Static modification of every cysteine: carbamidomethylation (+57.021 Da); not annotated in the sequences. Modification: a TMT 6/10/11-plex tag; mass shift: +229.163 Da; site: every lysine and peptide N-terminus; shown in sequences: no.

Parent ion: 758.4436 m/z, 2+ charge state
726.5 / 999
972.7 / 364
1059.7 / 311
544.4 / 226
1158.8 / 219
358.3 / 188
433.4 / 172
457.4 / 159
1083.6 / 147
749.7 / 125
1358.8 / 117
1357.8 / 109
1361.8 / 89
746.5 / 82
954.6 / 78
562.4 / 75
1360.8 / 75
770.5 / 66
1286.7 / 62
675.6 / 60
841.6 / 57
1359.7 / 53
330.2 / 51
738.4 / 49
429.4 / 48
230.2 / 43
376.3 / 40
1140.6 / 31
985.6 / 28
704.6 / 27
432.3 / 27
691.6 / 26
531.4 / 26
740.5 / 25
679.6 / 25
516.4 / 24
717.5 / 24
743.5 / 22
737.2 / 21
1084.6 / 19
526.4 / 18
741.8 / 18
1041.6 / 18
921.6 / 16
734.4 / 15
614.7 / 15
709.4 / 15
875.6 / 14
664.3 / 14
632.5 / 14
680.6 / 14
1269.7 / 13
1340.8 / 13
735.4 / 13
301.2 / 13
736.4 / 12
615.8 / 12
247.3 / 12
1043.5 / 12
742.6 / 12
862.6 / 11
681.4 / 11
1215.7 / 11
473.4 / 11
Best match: QVSPEALEGK - 0.99
Calculated monoisotopic mass: 1514.8710 Da | Error: +1.1 ppm | Bonds covered: 8 of 9 | Organism: Homo sapiens | Observed mass: 1514.873 Da | Residues the ladder does not order: P4-E5
Interpreted peaks: {"376.3": "y1", "433.4": "y2", "562.4": "y3", "675.6": "y4", "746.5": "y5", "972.7": "y7", "1059.7": "y8", "1158.8": "y9", "358.3": "b1", "457.4": "b2", "544.4": "b3", "770.5": "b5", "841.6": "b6", "1083.6": "b8", "1140.6": "b9", "330.2": "a1", "429.4": "a2", "516.4": "a3", "749.7": "prec-H2O 2+", "1084.6": "b8 iso1"}

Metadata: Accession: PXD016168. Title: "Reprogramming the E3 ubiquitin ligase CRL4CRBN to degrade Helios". The sample originates from Homo sapiens. Enzyme: trypsin. Spectra from Orbitrap Fusion Lumos, fragmentation method CID. Fragments were measured at unit resolution, so match them within 0.5 m/z.